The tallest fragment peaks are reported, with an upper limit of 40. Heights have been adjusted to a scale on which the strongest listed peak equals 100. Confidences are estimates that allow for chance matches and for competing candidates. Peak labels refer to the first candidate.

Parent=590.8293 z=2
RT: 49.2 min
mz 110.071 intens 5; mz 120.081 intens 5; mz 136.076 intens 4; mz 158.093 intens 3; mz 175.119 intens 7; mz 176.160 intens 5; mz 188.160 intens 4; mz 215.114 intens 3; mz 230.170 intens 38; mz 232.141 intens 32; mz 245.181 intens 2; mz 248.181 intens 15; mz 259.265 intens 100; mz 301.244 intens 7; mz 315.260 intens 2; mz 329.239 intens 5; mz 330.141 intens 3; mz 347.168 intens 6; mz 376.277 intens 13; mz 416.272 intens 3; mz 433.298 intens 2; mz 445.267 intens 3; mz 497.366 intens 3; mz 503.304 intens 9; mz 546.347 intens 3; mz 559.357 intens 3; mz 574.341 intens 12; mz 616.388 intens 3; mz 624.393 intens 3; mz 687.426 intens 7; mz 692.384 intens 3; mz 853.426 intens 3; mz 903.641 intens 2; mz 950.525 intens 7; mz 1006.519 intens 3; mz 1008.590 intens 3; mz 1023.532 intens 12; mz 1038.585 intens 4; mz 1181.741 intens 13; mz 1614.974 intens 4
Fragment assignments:
mz,ion
175.119,y1 +R
232.141,y2 +G
347.168,y3 +N(deam)
329.239,b1 +(tmt)-V
416.272,b2 +S
503.304,b3 +S
574.341,b4 +A
687.426,b5 +L
158.093,y1-NH3
215.114,y2-NH3
330.141,y3-NH3
301.244,a1
546.347,a4
120.081,immonium F
230.170,cleaved tag
Proposed peptides: {"(tmt)-VSSALFN(deam)GR": 0.99}
Theoretical neutral mass: 1179.6451 Da
Mass error: -0.9 ppm
Matched intensity: 39%
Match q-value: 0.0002
Protein match: Spore germination protein A1 (gerAA, P07868)
Protein positions: 233-241
Order not shown by the fragments: none

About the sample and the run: Origin (species): Bacillus subtilis PY79. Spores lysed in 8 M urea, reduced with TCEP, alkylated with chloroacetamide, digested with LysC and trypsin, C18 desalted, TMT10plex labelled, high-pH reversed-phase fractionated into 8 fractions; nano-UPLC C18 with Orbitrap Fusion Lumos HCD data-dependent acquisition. The sample: strain: PY79; material: mature spores; extract: high pH reversed-phase peptide fraction; fraction: 5. The peptides come from proteins digested with trypsin.